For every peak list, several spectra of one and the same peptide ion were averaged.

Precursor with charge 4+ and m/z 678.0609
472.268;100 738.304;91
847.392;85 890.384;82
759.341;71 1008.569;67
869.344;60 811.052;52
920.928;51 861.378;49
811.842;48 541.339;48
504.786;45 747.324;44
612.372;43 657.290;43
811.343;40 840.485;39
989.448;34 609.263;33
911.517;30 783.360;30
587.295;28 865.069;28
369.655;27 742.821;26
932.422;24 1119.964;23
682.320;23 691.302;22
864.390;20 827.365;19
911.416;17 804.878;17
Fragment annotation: 472.27 is y4, 587.30 is y5 +D, 759.34 is y7 +GD, 890.38 is y8 +M, 989.45 is y9 +V, 847.39 is y15++, 920.93 is y16++ +F, 827.37 is y21+++, 609.26 is b5, 738.30 is b6 +E, 369.66 is b6++, 869.34 is b7 +M, 742.82 is b12++, 811.34 is b13++ +H, 811.84 is b13++ iso1
Ranking:
* TQNHQEMFSLMHHVVMGDDPEVK, probability 99%
Modified residues: none | Chemical formula: C115H177N33O37S3 | Calculated monoisotopic mass: 2708.2145 Da | Explained intensity: 55% | Bonds covered: 12 of 22 | Order taken from the database: T1-Q2, N3-Q5, S9-H12, G17-D18, P20-K23

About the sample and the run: Sample: Zea mays. Fragmented by CID.